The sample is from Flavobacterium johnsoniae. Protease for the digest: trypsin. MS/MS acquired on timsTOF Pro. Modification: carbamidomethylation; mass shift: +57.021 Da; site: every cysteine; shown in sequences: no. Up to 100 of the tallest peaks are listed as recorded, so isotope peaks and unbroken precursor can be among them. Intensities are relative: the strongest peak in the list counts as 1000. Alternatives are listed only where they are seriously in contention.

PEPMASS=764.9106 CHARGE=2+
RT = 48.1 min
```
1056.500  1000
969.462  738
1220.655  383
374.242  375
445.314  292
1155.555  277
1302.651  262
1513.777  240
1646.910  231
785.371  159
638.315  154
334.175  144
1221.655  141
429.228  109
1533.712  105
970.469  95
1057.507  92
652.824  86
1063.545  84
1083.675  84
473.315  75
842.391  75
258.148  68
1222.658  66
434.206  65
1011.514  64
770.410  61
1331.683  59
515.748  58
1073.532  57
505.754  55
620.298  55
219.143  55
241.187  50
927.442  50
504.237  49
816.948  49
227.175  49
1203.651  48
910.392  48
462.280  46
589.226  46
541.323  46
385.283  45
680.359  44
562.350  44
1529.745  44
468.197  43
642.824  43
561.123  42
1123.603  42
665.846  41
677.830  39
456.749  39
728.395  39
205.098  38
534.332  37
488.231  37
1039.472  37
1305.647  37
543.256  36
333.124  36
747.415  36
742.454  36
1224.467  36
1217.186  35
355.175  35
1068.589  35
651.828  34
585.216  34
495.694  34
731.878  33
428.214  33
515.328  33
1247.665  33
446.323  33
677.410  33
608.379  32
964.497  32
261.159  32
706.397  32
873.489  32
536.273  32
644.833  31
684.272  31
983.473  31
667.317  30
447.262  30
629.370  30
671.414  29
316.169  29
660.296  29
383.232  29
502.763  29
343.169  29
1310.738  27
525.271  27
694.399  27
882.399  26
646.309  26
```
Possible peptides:
1) IIFVSPSFTDFQK	0.99
Chemical formula: C74H109N15O20
Monoisotopic mass: 1527.7973 Da
Error: +6.1 ppm
Share of listed intensity explained: 49%
Species: Flavobacterium johnsoniae
Interpreted peaks:
638.315 y5+
785.371 y6+
969.462 y8+
1056.500 y9+
1155.555 y10+
1302.651 y11+
651.828 y11++
227.175 b2+
374.242 b3+
473.315 b4+
258.148 y2-NH3+
620.298 y5-H2O+
1039.472 y9-NH3+
642.824 y11-H2O++
873.489 b8-H2O+
445.314 a4+
261.159 IF internal
334.175 FVS internal
447.262 IFVS internal
970.469 y8+ isotope
1057.507 y9+ isotope